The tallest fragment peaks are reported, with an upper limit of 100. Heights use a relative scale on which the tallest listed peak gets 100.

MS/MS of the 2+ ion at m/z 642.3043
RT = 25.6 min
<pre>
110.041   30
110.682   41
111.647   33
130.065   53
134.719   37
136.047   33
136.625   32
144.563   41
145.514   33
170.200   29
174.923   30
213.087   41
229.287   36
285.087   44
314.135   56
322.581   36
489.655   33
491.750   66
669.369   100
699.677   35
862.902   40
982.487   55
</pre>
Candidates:
* WDPDTPGDKPR | possible, 60%
Precursor neutral mass: 1282.594 Da
Assignments: 314.135 int(PDT) | 491.750 y9²⁺ | 669.369 y6 | 982.487 y9

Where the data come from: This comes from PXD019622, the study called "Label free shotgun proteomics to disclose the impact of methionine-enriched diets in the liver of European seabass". The origin of the sample is Dicentrarchus labrax. Sample details: material: liver; time: 85 days of feeding. Cleavage enzyme: trypsin. Run on Q Exactive.